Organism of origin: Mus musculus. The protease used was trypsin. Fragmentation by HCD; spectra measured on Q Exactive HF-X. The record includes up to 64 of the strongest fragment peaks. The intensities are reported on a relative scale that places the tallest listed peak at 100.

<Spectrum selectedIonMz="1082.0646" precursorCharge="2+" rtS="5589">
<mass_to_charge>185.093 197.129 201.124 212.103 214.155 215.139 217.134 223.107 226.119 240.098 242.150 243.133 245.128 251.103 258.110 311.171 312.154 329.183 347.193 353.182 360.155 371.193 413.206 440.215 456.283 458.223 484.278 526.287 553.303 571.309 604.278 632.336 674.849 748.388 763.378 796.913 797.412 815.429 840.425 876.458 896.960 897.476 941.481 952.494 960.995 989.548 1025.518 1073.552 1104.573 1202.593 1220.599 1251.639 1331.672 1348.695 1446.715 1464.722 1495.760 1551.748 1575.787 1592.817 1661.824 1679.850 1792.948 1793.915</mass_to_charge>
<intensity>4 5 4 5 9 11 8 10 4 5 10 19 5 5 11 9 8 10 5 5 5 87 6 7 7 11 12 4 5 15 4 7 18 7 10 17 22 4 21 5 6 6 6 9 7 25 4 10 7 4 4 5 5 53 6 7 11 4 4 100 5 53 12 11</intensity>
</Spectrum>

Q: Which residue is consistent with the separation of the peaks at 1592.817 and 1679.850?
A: The two peaks differ by 87.033; this matches serine (S), residue mass 87.032.

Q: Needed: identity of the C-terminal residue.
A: That is lysine (K).

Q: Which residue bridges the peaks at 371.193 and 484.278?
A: The match is leucine or isoleucine (L/I): gap 113.085, residue mass 113.084.

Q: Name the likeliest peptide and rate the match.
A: LEQISPFPFDLIMREAEK
Match confidence: secure, 99%

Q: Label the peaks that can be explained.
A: 1592.817 (y13), 371.193 (b3), 1348.695 (y11), 1679.850 (y14), 989.548 (y8), 797.412 (b7-H2O), 840.425 (y14 2+), 243.133 (b2), 674.849 (y11 2+), 796.913 (y13 2+), 571.309 (b5), 1792.948 (y15), 484.278 (b4), 1495.760 (y12), 215.139 (a2), 258.110 (internal-EQ), 458.223 (y4-H2O), 1073.552 (parent-NH3 2+), 242.150 (internal-QI), 763.378 (y6), 329.183 (y3-H2O), 214.155 (internal-QI-CO), 952.494 (y16-NH3 2+), 217.134 (internal-PF-CO), 632.336 (y5), 456.283 (a4), 960.995 (y16 2+), 1104.573 (y9), 748.388 (y12 2+), 896.960 (y15 2+), 240.098 (internal-EQ-H2O), 553.303 (b5-H2O), 876.458 (y7), 245.128 (internal-PF), 347.193 (y3), 1661.824 (y14-H2O), 353.182 (b3-H2O), 1331.672 (y11-NH3), 360.155 (internal-PFD), 1251.639 (y10), 185.093 (internal-SP), 1025.518 (y17 2+), 815.429 (b7), 604.278 (internal-PFPFD), 1575.787 (y13-NH3), 201.124 (internal-IS)

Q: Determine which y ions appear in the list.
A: y3, y5, y6, y7, y8, y9, y10, y11, y12, y13, y14, y15, y16 and y17.

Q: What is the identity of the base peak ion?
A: m/z 1592.817 corresponds to y13, i.e. the last 13 residues (PFPFDLIMREAEK), charge 1+.

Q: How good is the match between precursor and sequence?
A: Referenced to the computed m/z of 1082.0614, the error is +3.0 ppm.